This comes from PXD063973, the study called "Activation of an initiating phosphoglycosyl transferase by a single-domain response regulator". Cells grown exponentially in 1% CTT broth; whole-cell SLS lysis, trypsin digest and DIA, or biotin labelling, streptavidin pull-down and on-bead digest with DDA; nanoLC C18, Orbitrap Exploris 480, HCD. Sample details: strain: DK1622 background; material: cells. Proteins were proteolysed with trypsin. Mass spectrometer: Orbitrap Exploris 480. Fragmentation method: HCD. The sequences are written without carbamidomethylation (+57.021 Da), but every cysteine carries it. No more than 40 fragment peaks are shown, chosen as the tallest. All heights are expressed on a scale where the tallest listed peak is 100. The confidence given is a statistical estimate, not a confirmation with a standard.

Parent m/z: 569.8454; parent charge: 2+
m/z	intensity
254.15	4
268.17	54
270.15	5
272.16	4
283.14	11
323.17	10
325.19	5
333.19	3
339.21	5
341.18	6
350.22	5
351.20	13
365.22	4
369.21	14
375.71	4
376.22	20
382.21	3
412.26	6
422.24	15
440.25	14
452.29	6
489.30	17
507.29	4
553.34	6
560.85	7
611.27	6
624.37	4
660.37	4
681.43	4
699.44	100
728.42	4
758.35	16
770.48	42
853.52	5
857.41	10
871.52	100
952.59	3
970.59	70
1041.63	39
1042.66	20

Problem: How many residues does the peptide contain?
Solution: 12 residues in total.

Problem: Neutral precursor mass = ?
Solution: A neutral mass of 1137.676 Da follows from (m/z − 1.00728) × 2.

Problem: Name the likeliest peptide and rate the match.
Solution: PAVTAPIIGATK
Confidence: 99%

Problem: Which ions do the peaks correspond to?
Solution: 376.22 y4+, 489.30 y5+, 699.44 y7+, 350.22 y7++, 770.48 y8+, 871.52 y9+, 970.59 y10+, 1041.63 y11+, 268.17 b3+, 369.21 b4+, 440.25 b5+, 681.43 y7-H2O+, 853.52 y9-H2O+, 351.20 b4-H2O+, 422.24 b5-H2O+, 412.26 a5+, 254.15 int AVT-H2O, 270.15 int TAP, 272.16 int AVT, 452.29 int PIIGA, 553.34 int PIIGAT

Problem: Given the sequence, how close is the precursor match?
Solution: Theoretical m/z 569.8452; mass error +0.4 ppm.

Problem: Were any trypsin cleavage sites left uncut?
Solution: Missed sites: 0.

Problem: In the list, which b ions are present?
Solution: b3, b4 and b5.

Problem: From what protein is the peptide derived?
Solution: Oxidoreductase, aldo/keto reductase family (MXAN_4003, Q1D590), residues 280 to 291.